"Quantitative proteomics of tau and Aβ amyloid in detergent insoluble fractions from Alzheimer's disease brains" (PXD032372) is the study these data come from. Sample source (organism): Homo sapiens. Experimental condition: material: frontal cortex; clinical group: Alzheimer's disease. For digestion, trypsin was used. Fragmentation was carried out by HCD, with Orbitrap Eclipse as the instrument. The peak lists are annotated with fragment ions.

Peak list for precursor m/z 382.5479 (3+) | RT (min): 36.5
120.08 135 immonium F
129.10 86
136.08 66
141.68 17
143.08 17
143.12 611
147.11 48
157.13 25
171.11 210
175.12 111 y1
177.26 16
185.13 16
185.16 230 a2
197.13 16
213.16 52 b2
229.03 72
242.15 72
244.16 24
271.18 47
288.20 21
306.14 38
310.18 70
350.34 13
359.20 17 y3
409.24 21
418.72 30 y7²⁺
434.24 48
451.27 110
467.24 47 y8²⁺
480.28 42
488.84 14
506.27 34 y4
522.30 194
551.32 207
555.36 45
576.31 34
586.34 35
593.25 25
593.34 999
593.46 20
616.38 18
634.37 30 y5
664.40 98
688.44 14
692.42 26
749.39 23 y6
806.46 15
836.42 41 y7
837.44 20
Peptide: LVPSDKFSPR, 0.99
Theoretical neutral mass: 1144.6241 Da
Error: -1.9 ppm
Explained intensity: 18%
Cleavages seen: 7 of 9
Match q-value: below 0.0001
Protein match: Centrosomal protein of 170 kDa (CEP170, Q5SW79)
Protein positions: 1191-1200
Organism: Homo sapiens
Neutral mass: 1144.622 Da
Order not shown by the fragments: L1-V2, S8-P9